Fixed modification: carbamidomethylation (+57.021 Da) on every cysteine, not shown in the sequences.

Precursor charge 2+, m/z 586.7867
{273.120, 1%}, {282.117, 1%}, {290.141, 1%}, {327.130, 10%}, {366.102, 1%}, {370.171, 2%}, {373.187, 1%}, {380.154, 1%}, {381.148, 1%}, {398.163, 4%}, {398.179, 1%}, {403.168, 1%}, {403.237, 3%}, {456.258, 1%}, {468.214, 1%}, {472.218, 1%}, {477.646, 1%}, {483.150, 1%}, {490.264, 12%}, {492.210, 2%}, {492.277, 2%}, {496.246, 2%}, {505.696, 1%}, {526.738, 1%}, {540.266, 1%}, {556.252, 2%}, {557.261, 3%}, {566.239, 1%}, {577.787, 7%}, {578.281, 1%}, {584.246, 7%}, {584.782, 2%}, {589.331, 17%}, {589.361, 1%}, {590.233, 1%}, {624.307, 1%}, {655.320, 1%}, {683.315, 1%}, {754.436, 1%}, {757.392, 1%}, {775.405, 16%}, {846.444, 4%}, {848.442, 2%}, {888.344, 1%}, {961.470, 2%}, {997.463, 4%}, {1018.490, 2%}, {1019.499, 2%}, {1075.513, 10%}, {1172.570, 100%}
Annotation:
290.141  y2 +DR
403.237  y3 +I
490.264  y4 +S
589.331  y5 +V
775.405  y6 +W
846.444  y7 +A
961.470  y8 +D
1018.490  y9 +G
1075.513  y10 +G
327.130  b4
398.163  b5 +A
584.246  b6 +W
683.315  b7 +V
273.120  y2-NH3
757.392  y6-H2O
380.154  b5-H2O
566.239  b6-H2O
370.171  a5
556.252  a6
655.320  a7
577.787  p-H2O++
578.281  p-NH3++
1172.570  p
373.187  internal WVS
472.218  internal DAWV
1019.499  y9 isotope
Best match: PGGDAWVSIDR
Certainty: 99%
Modifications: none | Elemental formula: C51H77N15O17 | Theoretical neutral mass: 1171.5622 Da | Precursor error: -2.8 ppm | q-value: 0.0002 | Protein: PepSY-associated transmembrane protein (CCNA_03155, A0A0H3CCE6) | Taxon: Caulobacter vibrioides

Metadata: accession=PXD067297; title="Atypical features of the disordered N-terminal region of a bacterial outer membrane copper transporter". The sample analysed here came from Caulobacter vibrioides NA1000. Conditions of this sample: strain: NA1000; medium: PYE. Proteins were proteolysed with trypsin. For these measurements the instrument was timsTOF Pro.